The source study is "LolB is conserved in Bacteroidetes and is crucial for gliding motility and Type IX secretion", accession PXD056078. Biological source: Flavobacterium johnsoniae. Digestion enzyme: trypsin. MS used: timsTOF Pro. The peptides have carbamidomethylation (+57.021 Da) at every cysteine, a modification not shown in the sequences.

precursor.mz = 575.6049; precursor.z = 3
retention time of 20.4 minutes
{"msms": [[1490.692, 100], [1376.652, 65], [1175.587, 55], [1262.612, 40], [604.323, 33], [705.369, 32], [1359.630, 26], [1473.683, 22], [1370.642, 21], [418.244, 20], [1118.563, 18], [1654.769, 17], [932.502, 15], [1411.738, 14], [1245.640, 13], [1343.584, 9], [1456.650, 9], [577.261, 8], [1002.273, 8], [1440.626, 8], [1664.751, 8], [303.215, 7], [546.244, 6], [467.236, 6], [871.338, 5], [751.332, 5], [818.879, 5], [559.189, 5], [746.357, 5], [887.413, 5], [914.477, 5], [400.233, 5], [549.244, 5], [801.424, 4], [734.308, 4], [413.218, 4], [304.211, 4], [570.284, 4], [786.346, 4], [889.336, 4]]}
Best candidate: AYNNSGGENITWN[Deamidated]RK
ID confidence: confident
Also possible: none in contention
Precursor error: +0.8 ppm
Matched intensity: 72%
Cleavages seen: 10 of 14
Protein match: SusC-like TonB-dependent receptor (Fjoh_0403, A5FMY7)
Residues: 458-472
Precursor neutral mass: 1723.793 Da
Identified fragments:
- 303.215: y2
- 400.233: y3-18
- 418.244: y3
- 604.323: y4
- 705.369: y5
- 801.424: y6-17
- 818.879: y14-17^2+
- 889.336: b9-18
- 914.477: y7-18
- 932.502: y7
- 1118.563: y9
- 1175.587: y10
- 1262.612: y11
- 1359.630: y12-17
- 1376.652: y12
- 1473.683: y13-17
- 1490.692: y13